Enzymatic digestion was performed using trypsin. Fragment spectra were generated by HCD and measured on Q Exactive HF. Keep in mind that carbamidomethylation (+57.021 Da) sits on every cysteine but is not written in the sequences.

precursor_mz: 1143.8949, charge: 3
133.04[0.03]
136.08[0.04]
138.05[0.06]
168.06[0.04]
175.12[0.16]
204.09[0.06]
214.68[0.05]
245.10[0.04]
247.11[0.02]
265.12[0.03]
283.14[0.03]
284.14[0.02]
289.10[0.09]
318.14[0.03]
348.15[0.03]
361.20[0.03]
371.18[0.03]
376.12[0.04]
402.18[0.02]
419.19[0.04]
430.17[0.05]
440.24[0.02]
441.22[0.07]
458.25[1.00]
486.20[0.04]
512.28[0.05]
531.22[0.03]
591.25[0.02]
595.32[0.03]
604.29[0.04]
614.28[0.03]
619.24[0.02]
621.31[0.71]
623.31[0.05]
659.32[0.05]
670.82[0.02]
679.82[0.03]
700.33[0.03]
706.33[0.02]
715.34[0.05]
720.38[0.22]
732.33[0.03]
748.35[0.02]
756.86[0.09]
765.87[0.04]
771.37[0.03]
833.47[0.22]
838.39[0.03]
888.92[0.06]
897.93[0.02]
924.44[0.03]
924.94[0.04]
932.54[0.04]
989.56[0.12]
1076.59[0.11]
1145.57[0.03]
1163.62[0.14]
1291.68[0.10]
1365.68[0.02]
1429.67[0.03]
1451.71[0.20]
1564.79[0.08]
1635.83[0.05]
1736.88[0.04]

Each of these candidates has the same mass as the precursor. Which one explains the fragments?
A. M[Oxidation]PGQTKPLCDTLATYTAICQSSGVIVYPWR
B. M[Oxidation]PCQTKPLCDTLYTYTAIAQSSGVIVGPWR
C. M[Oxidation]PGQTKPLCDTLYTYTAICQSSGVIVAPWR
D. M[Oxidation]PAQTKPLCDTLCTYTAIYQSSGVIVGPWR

(A)
b and y ions matched: 24 for A, 4 for B, 9 for C and 4 for D.

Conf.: good, 95%
Fragment assignments:
* 133.04 = imm(C(cam))
* 136.08 = imm(Y)
* 175.12 = y1+
* 245.10 = b2+
* 247.11 = internal TY-H2O
* 265.12 = internal TY
* 283.14 = internal PGQ
* 284.14 = internal PW
* 289.10 = internal CQ
* 361.20 = y2+
* 371.18 = internal PLC
* 402.18 = a4+
* 430.17 = b4+
* 440.24 = y3-H2O+
* 441.22 = y3-NH3+
* 458.25 = y3+
* 486.20 = internal PLCD
* 512.28 = internal PGQTK
* 531.22 = b5+
* 595.32 = b6-CH4SO+
* 604.29 = y4-NH3+
* 614.28 = b11-H2O++
* 621.31 = y4+
* 659.32 = b6+
* 670.82 = b12-H2O++
* 679.82 = b12++
* 706.33 = b13-H2O++
* 715.34 = b13++
* 720.38 = y5+
* 756.86 = b14-H2O++
* 765.87 = b14++
* 833.47 = y6+
* 838.39 = b15-H2O++
* 888.92 = b16-H2O++
* 897.93 = b16++
* 924.44 = b17-H2O++
* 924.94 = b17-H2O++ isotope
* 932.54 = y7+
* 989.56 = y8+
* 1076.59 = y9+
* 1163.62 = y10+
* 1291.68 = y11+
* 1365.68 = b13-CH4SO+
* 1429.67 = b13+
* 1451.71 = y12+
* 1564.79 = y13+
* 1635.83 = y14+
* 1736.88 = y15+